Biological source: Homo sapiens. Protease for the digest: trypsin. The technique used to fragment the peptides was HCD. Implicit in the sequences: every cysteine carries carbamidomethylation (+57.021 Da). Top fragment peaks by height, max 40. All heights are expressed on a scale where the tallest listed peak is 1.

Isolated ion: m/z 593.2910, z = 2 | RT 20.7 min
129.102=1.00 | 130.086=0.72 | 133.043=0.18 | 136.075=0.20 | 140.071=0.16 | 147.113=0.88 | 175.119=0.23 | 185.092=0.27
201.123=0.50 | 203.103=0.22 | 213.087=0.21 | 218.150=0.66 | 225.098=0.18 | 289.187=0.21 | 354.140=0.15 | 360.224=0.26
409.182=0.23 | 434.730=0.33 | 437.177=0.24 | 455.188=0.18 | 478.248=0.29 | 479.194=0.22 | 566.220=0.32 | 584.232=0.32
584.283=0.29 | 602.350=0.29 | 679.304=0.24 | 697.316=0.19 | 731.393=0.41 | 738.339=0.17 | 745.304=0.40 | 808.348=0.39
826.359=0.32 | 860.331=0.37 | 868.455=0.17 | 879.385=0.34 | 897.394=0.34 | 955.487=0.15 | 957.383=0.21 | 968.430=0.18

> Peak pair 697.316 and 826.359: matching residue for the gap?
The interval measures 129.043 and matches glutamate (E), residue mass 129.043.

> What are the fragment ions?
147.113 -> y1, 218.150 -> y2, 289.187 -> y3, 360.224 -> y4, 602.350 -> y6, 731.393 -> y7, 868.455 -> y8, 434.730 -> y8^2+, 955.487 -> y9, 478.248 -> y9^2+, 455.188 -> b4, 584.232 -> b5, 697.316 -> b6, 826.359 -> b7, 897.394 -> b8, 968.430 -> b9, 129.102 -> y1-18, 130.086 -> y1-17, 201.123 -> y2-17, 213.087 -> b2-18, 437.177 -> b4-18, 566.220 -> b5-18, 679.304 -> b6-18, 808.348 -> b7-18, 879.385 -> b8-18, 203.103 -> a2, 584.283 -> precursor-18^2+, 225.098 -> internal-SH, 354.140 -> internal-SHE

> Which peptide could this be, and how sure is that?
1) ETSHELEAAAK, very high

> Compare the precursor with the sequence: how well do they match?
The m/z should be 593.2909 in theory, so the error is +0.1 ppm.

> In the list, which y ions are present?
y1, y2, y3, y4, y6, y7, y8 and y9.

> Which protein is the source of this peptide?
Coiled-coil domain-containing protein 141 (CCDC141, Q6ZP82), residues 510 to 520.

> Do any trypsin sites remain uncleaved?
None were missed.